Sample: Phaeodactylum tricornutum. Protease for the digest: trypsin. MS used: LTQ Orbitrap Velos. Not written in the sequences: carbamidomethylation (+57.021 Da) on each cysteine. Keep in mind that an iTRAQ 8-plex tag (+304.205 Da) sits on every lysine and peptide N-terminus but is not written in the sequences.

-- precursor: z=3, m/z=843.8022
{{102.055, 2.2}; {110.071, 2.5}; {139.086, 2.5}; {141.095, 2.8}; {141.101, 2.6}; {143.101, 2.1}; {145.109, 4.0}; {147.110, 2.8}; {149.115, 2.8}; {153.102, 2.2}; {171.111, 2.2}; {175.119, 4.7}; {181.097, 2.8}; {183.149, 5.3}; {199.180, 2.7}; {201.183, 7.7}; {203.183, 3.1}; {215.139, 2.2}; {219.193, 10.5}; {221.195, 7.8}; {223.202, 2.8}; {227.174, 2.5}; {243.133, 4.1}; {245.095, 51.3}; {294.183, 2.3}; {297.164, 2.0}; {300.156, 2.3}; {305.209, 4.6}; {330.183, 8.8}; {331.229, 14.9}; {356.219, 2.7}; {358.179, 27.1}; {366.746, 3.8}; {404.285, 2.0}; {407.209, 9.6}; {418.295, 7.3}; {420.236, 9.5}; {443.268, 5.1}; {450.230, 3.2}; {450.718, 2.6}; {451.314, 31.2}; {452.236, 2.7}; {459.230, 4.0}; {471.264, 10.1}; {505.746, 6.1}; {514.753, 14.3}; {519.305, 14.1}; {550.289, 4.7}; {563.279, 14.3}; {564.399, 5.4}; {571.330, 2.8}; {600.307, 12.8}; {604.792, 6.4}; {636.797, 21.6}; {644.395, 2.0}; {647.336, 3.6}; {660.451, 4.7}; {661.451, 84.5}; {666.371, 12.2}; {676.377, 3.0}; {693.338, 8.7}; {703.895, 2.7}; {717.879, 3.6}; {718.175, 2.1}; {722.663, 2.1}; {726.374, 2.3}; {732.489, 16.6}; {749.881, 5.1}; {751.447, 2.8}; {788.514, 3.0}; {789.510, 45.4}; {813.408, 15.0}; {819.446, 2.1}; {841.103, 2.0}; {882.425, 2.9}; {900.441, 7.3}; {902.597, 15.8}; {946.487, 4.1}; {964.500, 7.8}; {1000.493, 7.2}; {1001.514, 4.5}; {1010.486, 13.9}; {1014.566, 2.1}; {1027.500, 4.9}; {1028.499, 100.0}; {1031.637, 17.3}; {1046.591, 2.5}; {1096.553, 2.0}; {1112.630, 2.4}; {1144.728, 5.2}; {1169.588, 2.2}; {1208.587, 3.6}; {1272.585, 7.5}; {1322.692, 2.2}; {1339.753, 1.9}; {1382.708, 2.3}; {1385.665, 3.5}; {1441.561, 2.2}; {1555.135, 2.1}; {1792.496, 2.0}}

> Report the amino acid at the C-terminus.
K = lysine.

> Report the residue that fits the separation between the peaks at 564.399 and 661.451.
Spacing 97.052 -> proline (P), residue mass 97.053.

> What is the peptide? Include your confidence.
DVFM(+15.99)SQPM(+15.99)LLELGAPIK
Match confidence: 99%

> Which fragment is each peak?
{"451.31": "y1+ +K", "564.40": "y2+ +I", "661.45": "y3+ +P", "331.23": "y3++", "732.49": "y4+ +A", "366.75": "y4++", "789.51": "y5+ +G", "902.60": "y6+ +L", "1031.64": "y7+ +E", "1144.73": "y8+ +L", "751.45": "y11++ +PM(+15.99)L", "420.24": "b1+ +D", "519.31": "b2+ +V", "666.37": "b3+ +F", "813.41": "b4+ +M(+15.99)", "900.44": "b5+ +S", "1028.50": "b6+ +Q", "1272.59": "b8+ +PM(+15.99)", "1385.67": "b9+ +L", "882.43": "b5-H2O+", "964.50": "b6-CH4SO+", "1010.49": "b6-H2O+", "1208.59": "b8-CH4SO+", "171.11": "int(LG)", "199.18": "int(LL-CO)", "215.14": "int(LE-CO)", "227.17": "int(LL)", "243.13": "int(LE)", "245.10": "int(PM(+15.99))", "300.16": "int(ELG)", "356.22": "int(LLE)", "358.18": "int(PM(+15.99)L)", "471.26": "int(PM(+15.99)LL)", "600.31": "int(PM(+15.99)LLE)", "102.06": "imm. E", "305.21": "intact tag"}

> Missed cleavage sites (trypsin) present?
No, none.

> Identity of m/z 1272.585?
m/z 1272.585 is b8+: the first 8 residues (DVFMSQPM), charge 1+.

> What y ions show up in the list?
y1, y2, y3, y4, y5, y6, y7, y8 and y11.